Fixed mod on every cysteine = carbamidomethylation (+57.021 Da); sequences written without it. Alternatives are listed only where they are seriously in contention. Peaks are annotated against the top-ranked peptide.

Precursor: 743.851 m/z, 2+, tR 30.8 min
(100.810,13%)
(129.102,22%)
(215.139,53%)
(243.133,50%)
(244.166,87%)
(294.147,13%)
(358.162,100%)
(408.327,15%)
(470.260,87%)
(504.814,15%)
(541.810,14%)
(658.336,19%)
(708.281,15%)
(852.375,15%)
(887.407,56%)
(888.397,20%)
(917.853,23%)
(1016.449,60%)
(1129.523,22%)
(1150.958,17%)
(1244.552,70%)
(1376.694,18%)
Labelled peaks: y1-H2O+ (129.102), a2+ (215.139), b2+ (243.133), y2+ (244.166), b3+ (358.162), y4+ (470.260), y6+ (658.336), y8+ (887.407), y9+ (1016.449), y10+ (1129.523), y11+ (1244.552)
Candidate: LEDLEDNSTPEPK
P(correct): 0.99
Modifications: none
Bonds covered: 7 of 12
Source protein: Vasculin-like protein 1 (GPBP1L1, Q9HC44)
Location: 346-358
Neutral mass: 1485.687 Da

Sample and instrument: Sample organism: Homo sapiens. Sample conditions: method: Q Exactive, LC-MS/MS. The protease used was trypsin. Acquired with HCD fragmentation.